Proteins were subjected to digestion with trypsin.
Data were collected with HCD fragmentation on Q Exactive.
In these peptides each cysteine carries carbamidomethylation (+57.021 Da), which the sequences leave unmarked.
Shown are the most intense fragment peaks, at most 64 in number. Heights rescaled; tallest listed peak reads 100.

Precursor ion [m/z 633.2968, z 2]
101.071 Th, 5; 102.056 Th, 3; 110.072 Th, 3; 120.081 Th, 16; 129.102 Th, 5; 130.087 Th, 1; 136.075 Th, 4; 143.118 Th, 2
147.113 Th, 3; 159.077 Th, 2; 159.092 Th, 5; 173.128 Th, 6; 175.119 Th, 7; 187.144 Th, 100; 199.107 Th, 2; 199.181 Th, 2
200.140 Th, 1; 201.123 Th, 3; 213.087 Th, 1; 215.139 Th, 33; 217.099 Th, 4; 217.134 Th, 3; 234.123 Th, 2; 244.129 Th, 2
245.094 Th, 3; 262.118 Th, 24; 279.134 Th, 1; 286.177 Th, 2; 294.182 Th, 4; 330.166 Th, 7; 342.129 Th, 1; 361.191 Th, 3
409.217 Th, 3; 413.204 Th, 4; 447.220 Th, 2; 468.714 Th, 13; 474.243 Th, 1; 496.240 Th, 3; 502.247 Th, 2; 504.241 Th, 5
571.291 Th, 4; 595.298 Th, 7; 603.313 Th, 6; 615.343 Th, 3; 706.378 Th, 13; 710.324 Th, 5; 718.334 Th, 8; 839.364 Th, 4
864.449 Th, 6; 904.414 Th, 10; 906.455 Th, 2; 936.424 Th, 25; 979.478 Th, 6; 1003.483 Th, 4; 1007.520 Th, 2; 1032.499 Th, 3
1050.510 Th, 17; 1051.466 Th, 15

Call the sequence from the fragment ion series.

The 2+ precursor ion, m/z 633.2968, has neutral mass 1264.579 Da.

y fragments, read from the C-terminus, starting with one water and one proton (19.018):
y1 175.119: +156.101 = R
y3 409.217: +234.098 = a gap consistent with A + Y, or F + S, or H + P
y4 595.298: +186.081 = W
y5 710.324: +115.026 = D
y6 839.364: +129.040 = E
y7 936.424: +97.060 = P
Last y -> MH+ (whole peptide): 329.16 = a stretch of undetermined residues

b series, reading in from the N-terminus, initial value a proton (1.007):
b2 215.139: +214.132 = a gap consistent with L/I + T
b3 330.166: +115.027 = D

Result: <gap 214.132>DPEDW<gap 234.098>R, incomplete where a mass is shown.

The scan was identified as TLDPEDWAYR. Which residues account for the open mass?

214.132: TL, 214.132 by calculation
234.098: AY, 234.100 by calculation
The whole peptide comes to 1264.572 Da, against 1264.579 measured.

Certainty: 0.99
Assigned peaks:
- imm(E), 102.056
- imm(Y), 136.075
- imm(W), 159.092
- y1, 175.119
- a2, 187.144
- int DP, 213.087
- b2, 215.139
- b3, 330.166
- int DPE, 342.129
- y3, 409.217
- y7++, 468.714
- y4, 595.298
- y5, 710.324
- y6, 839.364
- y7, 936.424
Probable co-eluting peptide: TLADGTPLSDFK, charge 2, m/z 632.83; its peaks: y1 147.113, b3 286.177, y2 294.182, y4 496.240, y6 706.378, y8 864.449, y9 979.478, y10 1050.510